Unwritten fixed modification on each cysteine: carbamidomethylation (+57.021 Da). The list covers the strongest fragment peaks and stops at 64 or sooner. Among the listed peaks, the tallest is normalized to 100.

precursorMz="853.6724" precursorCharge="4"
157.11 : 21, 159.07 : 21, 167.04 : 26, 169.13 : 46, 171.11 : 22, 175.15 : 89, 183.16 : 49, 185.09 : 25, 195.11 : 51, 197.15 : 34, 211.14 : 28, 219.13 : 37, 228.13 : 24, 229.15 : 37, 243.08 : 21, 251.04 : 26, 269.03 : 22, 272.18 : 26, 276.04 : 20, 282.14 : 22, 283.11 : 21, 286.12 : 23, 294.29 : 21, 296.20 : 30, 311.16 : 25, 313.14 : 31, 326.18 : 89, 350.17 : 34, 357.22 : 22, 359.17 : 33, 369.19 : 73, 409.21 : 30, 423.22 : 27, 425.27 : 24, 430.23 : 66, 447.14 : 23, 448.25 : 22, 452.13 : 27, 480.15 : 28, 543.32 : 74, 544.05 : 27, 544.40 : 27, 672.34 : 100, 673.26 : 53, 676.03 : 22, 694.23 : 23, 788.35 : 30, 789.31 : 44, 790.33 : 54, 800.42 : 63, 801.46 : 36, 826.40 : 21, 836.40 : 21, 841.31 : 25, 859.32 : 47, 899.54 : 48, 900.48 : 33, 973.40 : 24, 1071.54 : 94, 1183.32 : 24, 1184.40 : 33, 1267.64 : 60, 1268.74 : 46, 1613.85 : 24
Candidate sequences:
1. M(+15.99)AMHGVDTPIDYLNSHGTSTPVGDVKELAAIR, 0.75
2. MAM(+15.99)HGVDTPIDYLNSHGTSTPVGDVKELAAIR, 0.20
Too few site-determining ions to place the modification firmly.
Protein: 3-oxoacyl-[acyl-carrier-protein] synthase 1 (fabB, P0A953); Observed mass: 3410.660 Da
Annotated peaks (first sequence): 175.15 y1 +R; 359.17 y3 +AI; 430.23 y4 +A; 543.32 y5 +L; 272.18 y5++; 672.34 y6 +E; 800.42 y7 +K; 899.54 y8 +V; 1071.54 y10 +GD; 1267.64 y12 +PV; 1613.85 y16; 219.13 b2 +M(+15.99)A; 350.17 b3 +M; 544.05 b5 +HG; 859.32 b8 +VDT; 1184.40 b11 +PID; 788.35 b14++ +YLN; 157.11 y1-H2O; 841.31 b8-H2O; 673.26 y6 isotope; 801.46 y7 isotope; 900.48 y8 isotope; 1268.74 y12 isotope

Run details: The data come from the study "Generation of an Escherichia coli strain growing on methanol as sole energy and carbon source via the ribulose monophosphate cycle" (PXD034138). Organism: Escherichia coli. Protease used: trypsin. Run on Orbitrap Fusion Lumos. The fragment scans are low resolution (about ±0.5 m/z).